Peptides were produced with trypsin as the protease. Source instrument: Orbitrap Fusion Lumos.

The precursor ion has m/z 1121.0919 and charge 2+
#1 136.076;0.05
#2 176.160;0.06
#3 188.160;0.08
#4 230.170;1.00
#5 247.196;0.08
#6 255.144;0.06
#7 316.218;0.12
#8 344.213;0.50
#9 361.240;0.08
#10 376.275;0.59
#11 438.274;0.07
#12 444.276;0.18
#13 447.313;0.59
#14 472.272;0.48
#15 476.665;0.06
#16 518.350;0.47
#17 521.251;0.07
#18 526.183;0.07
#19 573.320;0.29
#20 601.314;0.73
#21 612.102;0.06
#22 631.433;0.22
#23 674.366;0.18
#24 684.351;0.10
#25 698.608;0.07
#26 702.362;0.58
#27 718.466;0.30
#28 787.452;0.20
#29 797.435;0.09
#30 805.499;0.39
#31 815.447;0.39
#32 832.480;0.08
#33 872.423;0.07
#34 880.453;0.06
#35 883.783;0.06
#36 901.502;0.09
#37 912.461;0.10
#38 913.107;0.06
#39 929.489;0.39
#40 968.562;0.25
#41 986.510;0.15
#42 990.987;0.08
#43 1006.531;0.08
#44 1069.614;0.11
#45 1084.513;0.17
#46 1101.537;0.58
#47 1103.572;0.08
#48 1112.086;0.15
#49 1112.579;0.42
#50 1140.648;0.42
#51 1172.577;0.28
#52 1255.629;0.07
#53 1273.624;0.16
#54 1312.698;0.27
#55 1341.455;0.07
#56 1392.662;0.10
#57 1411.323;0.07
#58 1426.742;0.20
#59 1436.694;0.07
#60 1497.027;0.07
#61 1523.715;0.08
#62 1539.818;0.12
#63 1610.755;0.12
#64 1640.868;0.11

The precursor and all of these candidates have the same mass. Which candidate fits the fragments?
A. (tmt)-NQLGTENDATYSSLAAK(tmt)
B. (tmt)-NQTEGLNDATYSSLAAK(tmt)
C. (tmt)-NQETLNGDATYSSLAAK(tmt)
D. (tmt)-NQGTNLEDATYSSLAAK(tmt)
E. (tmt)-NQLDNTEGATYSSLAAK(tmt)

Choose C, (tmt)-NQETLNGDATYSSLAAK(tmt).

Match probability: 99%
Peaks accounted for: imm. Y 136.076; intact tag 230.170; a_1+ 316.218; b_1+ 344.213; y_1+ 376.275; a_2+ 444.276; y_2+ 447.313; b_2+ 472.272; y_3+ 518.350; a_3+ 573.320; b_3+ 601.314; y_4+ 631.433; a_4+ 674.366; b_4-H2O+ 684.351; b_4+ 702.362; y_5+ 718.466; a_5+ 787.452; b_5-H2O+ 797.435; y_6+ 805.499; b_5+ 815.447; b_6-NH3+ 912.461; b_6+ 929.489; y_7+ 968.562; b_7+ 986.510; y_8+ 1069.614; b_8-NH3+ 1084.513; b_8+ 1101.537; precursor-H2O++ 1112.086; precursor-NH3++ 1112.579; y_9+ 1140.648; b_9+ 1172.577; b_10+ 1273.624; y_11+ 1312.698; y_12+ 1426.742; b_11+ 1436.694; b_12+ 1523.715; y_13+ 1539.818; b_13+ 1610.755; y_14+ 1640.868